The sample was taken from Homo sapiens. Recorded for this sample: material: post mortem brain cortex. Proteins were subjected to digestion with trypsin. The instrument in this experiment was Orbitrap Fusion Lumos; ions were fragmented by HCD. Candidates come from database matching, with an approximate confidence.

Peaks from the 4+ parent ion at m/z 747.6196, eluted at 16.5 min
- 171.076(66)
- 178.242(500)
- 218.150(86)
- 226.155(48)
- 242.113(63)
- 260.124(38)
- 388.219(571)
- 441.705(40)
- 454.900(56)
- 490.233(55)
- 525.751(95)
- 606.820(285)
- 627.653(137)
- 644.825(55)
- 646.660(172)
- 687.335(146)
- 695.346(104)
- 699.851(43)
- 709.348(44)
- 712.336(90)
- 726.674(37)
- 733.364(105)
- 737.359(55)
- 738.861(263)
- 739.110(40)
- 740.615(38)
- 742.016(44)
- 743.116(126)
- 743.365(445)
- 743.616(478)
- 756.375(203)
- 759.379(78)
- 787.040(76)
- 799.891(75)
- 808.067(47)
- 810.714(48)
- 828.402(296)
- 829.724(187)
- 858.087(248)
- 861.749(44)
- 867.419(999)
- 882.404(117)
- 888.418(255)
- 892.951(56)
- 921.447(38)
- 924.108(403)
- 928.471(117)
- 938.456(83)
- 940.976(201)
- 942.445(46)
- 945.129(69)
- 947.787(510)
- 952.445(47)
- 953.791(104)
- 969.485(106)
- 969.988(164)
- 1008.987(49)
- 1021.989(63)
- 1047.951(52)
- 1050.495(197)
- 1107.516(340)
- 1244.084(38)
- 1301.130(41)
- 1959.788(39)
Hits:
1) GPAGERGSP(ox)GPAGPKGSP(ox)GEAGRP(ox)GEAGLP(ox)GAK: 65%
2) GP(ox)AGERGSPGPAGPKGSP(ox)GEAGRP(ox)GEAGLP(ox)GAK: 10%
Neutral mass: 2986.449 Da
What each peak is (top candidate): y2 = 218.150 | y4 = 388.219 | y10 = 928.471 | y13^2 = 606.820 | y15^2 = 699.851 | y16^2 = 756.375 | y17^2 = 799.891 | y18^2 = 828.402 | y20^2 = 940.976 | y20^3 = 627.653 | y21^2 = 969.485 | y21^3 = 646.660 | y25^3 = 759.379 | y30^3 = 921.447 | y31^3 = 945.129 | y32^4 = 733.364 | b8 = 712.336 | b10 = 882.404 | b10^2 = 441.705 | b11^2 = 490.233 | b12 = 1050.495 | b12^2 = 525.751 | b13 = 1107.516 | b16^2 = 695.346 | b17^2 = 738.861 | b20^2 = 888.418 | b22^2 = 952.445 | b23^3 = 687.335 | b26^3 = 787.040 | b27^3 = 810.714 | b28^2 = 1244.084 | b28^3 = 829.724 | b29^3 = 867.419 | b31^3 = 924.108 | b32^3 = 947.787 | b23-17^2 = 1021.989 | precursor-18^4 = 743.116 | precursor-17^4 = 743.365 | internal P(ox)G = 171.076 | internal PK = 226.155 | internal P(ox)GA = 242.113 | precursor-17^4 13C = 743.616 | y21^2 13C = 969.988